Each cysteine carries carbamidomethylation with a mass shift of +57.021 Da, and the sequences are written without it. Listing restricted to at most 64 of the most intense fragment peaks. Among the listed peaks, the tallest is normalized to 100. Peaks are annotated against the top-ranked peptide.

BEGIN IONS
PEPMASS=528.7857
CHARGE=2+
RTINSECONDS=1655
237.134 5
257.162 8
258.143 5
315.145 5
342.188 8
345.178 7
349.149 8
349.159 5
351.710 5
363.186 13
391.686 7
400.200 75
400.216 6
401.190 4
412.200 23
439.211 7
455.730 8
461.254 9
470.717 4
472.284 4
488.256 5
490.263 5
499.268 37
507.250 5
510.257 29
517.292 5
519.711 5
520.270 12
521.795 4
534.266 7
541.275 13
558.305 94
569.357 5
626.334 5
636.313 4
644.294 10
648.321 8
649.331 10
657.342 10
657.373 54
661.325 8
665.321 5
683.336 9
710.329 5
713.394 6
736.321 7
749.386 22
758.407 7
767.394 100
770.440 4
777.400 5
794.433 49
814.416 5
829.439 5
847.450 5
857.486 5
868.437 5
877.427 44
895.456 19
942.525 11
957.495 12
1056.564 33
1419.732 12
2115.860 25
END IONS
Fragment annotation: y2-H2O (257.16) | y2-NH3 (258.14) | b3 (400.20) | PWQ internal (412.20) | b7 2+ (455.73) | y3 (461.25) | b4 (499.27) | prec-NH3 2+ (520.27) | y4-NH3 (541.28) | y4 (558.31) | y5 (657.37) | y6-NH3 (777.40) | y6 (794.43) | y7 (957.50) | prec (1056.56)
Proposed sequence: VYHVPWQK, 0.99
Molecular formula: C52H73N13O11
Bond coverage: 6 of 7
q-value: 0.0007
Observed mass: 1055.557 Da
Looks chimeric with: YQGSLFESK, charge 2, m/z 529.76; its peaks: b3 (349.15) | y3 (363.19) | y4 (510.26) | y7 (767.39) | y8 (895.46)

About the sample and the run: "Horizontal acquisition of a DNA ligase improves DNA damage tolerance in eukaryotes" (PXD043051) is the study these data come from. Sample from Adineta vaga. The sample: material: whole animal soluble protein extract. Proteolysis was carried out with trypsin. Measurements were performed with timsTOF Pro as the instrument.